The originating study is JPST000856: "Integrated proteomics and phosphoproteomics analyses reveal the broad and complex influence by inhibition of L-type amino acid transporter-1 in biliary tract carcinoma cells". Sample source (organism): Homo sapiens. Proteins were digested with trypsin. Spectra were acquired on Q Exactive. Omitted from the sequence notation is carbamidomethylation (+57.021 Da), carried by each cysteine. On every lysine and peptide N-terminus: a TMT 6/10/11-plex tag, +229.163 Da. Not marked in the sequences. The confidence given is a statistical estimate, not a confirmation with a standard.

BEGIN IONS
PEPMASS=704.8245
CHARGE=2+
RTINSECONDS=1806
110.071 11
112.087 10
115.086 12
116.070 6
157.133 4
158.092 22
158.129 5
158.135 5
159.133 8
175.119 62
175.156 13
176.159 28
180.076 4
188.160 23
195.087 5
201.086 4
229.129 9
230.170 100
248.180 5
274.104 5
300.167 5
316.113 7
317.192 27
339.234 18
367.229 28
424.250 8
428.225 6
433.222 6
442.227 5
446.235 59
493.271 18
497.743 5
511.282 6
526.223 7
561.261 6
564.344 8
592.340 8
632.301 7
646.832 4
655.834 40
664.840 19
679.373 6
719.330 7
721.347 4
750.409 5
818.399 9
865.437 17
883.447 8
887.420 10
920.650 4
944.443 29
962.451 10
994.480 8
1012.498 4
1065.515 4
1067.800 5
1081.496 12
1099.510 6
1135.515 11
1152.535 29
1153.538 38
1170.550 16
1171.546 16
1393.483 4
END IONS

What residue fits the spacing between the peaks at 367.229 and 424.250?
Spacing 57.021 -> glycine (G), residue mass 57.021.

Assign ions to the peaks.
- y(1) +R, 175.119
- y(3) +AA, 317.192
- y(4) +E, 446.235
- y(5) +D, 561.261
- y(6) +A, 632.301
- y(7) +S, 719.330
- y(8) +V, 818.399
- b(1) +H, 367.229
- b(2) +G, 424.250
- y(1)-NH3, 158.092
- y(2)-NH3, 229.129
- y(3)-NH3, 300.167
- y(4)-H2O, 428.225
- y(9)-H3PO4, 887.420
- y(10)-H3PO4, 944.443
- b(3)-H3PO4, 493.271
- b(4)-H3PO4, 592.340
- b(5)-H3PO4, 679.373
- b(6)-H3PO4, 750.409
- b(7)-H3PO4, 865.437
- b(7)-H3PO4²⁺, 433.222
- b(8)-H3PO4, 994.480
- b(8)-H3PO4²⁺, 497.743
- b(9)-H3PO4, 1065.515
- a(1), 339.234
- precursor-H3PO4²⁺, 655.834
- internal-EA, 201.086
- internal-SAD, 274.104
- internal-ADE, 316.113
- imm(H), 110.071
- imm(R-NH3), 112.087
- whole tag, 230.170

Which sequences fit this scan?
HGS[+79.9663]VSADEAAR - firm, 99%